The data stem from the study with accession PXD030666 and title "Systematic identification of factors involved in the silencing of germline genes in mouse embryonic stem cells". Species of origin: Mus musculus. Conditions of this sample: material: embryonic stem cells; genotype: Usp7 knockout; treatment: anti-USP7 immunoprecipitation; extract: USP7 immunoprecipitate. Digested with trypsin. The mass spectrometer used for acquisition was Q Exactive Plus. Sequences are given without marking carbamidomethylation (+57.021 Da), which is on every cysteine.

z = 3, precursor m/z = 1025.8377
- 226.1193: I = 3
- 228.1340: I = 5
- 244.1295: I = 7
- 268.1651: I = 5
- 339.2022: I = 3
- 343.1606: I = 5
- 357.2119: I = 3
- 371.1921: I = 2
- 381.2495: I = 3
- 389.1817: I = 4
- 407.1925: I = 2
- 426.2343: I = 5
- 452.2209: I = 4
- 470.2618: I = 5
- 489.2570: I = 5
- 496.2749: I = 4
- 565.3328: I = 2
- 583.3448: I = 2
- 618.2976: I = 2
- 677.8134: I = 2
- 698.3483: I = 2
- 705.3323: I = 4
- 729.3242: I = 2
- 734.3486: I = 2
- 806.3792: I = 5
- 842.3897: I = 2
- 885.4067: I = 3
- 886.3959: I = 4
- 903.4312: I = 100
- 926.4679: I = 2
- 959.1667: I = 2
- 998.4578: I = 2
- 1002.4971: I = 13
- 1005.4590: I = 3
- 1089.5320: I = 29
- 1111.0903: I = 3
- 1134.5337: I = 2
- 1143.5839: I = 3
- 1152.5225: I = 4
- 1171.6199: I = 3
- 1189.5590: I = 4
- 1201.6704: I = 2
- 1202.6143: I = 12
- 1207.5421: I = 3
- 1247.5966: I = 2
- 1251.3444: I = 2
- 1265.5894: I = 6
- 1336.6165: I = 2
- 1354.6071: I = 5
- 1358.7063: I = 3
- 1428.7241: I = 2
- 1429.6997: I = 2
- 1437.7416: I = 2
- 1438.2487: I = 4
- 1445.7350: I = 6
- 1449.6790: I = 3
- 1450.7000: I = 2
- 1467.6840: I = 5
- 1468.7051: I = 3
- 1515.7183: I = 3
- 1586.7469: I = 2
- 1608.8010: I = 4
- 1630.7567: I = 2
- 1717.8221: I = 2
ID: none found